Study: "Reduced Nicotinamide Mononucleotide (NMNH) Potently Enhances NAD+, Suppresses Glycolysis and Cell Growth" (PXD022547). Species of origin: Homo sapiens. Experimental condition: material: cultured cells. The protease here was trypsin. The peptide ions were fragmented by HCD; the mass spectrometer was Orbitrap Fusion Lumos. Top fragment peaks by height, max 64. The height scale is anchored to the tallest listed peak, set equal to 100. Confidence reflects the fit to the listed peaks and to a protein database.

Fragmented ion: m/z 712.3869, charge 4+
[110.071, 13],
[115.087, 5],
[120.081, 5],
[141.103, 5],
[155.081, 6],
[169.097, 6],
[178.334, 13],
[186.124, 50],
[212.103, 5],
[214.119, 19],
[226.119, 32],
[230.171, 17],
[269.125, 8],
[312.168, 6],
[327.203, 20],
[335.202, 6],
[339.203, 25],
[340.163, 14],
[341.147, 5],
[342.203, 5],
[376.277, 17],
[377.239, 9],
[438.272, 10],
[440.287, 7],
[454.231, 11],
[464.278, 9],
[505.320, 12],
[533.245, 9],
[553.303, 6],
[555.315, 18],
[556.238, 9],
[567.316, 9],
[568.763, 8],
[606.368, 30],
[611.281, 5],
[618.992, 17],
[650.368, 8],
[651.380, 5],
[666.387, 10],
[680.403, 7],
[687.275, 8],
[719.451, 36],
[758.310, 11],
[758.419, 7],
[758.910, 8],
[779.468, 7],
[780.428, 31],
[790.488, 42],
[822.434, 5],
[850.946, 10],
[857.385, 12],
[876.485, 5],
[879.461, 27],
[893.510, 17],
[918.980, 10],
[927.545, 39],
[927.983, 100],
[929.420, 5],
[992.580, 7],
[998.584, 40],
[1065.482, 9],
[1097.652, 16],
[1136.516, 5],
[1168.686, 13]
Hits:
1. NVLLDPQLVPGGGASEMAVAHALTEK[+229.1629] (99%)
Modifications: a TMT 6/10/11-plex tag on K26
Monoisotopic mass: 2845.5211 Da
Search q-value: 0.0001
Protein match: T-complex protein 1 subunit gamma (CCT3, P49368)
Position in protein: 400-425
What each peak is: {"H immonium": 110.071, "PG internal": 155.081, "a2": 186.124, "PGG internal": 212.103, "b2": 214.119, "PQ internal": 226.119, "whole tag": 230.171, "PGGG internal": 269.125, "b3": 327.203, "PQL internal": 339.203, "PGGGA internal": 340.163, "DPQ internal": 341.147, "LLD internal": 342.203, "y1": 376.277, "PQLV internal": 438.272, "b4": 440.287, "LDPQ internal": 454.231, "y6^2": 464.278, "y2": 505.320, "b5": 555.315, "y3": 606.368, "y17^3": 618.992, "y10^2": 650.368, "y4": 719.451, "b7": 780.428, "y5": 790.488, "y14^2": 822.434, "y15^2": 850.946, "b8-NH3": 876.485, "y16^2": 879.461, "b8": 893.510, "y17-H2O^2": 918.980, "y6": 927.545, "y17^2": 927.983, "b9": 992.580, "y7": 998.584, "y8": 1097.652, "y9": 1168.686}